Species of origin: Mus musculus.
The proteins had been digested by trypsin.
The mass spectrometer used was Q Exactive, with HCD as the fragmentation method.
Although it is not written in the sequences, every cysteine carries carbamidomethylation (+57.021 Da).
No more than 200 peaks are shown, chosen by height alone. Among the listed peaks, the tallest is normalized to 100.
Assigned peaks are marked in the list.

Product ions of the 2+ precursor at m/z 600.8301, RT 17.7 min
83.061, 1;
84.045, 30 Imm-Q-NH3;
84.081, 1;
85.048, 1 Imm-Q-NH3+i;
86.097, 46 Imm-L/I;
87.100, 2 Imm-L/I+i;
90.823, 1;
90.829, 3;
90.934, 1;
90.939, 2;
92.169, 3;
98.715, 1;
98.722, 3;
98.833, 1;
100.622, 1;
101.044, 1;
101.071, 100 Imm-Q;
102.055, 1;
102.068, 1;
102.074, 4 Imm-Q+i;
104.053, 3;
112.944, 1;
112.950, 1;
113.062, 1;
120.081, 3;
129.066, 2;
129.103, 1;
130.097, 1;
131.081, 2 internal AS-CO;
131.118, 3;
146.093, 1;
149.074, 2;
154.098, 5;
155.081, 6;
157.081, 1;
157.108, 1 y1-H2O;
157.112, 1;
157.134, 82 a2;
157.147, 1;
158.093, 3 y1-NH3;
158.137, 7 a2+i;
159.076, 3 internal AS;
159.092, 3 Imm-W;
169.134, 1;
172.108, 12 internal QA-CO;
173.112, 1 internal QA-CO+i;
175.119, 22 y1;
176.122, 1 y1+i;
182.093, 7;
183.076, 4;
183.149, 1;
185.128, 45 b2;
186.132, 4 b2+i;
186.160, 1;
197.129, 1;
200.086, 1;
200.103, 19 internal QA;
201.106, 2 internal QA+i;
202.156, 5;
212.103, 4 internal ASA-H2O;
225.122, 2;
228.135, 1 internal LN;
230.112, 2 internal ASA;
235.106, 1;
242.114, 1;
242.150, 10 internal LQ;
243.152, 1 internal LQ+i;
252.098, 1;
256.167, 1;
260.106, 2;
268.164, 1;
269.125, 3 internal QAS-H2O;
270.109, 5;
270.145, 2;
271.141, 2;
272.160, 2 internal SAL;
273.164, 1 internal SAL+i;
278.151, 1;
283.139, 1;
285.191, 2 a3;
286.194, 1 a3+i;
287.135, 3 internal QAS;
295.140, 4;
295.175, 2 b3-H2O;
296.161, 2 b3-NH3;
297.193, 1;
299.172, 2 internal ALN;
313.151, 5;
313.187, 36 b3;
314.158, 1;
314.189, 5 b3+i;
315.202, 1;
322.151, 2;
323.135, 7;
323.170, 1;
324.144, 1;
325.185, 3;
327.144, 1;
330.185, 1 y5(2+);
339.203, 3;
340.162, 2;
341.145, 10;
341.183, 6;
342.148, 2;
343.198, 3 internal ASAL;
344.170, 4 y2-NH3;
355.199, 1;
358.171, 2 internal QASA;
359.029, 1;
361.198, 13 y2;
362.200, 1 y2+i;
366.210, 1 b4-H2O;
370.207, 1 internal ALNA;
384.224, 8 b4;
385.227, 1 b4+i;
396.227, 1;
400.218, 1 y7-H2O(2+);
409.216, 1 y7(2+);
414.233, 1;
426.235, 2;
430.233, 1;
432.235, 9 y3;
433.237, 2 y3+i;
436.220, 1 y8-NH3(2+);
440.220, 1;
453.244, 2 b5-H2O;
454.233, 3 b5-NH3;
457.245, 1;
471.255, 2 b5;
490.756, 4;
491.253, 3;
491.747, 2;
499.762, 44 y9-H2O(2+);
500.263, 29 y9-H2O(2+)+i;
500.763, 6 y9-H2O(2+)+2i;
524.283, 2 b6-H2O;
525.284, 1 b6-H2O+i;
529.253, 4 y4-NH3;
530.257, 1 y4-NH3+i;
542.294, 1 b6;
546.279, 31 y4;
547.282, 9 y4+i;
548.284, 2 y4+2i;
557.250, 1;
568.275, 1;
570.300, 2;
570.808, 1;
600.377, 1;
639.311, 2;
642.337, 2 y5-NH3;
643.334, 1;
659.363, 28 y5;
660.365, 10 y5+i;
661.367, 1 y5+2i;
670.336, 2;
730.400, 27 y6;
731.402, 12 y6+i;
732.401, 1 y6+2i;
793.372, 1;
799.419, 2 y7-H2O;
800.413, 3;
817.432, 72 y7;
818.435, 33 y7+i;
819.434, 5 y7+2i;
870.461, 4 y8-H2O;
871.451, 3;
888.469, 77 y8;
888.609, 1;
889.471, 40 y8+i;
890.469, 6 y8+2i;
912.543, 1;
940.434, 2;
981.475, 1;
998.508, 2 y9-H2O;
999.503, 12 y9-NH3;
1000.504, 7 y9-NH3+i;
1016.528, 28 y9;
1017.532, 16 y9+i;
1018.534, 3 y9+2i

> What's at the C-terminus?
Arginine (R).

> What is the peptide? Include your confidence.
ALQASALNAWR
Match probability: 0.99

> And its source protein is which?
Fructose-bisphosphate aldolase C (Aldoc, P05063), residues 305 to 315.

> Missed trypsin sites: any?
None were missed.

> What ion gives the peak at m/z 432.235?
Identity of m/z 432.235: y3 - the last 3 residues (AWR), charge 1+.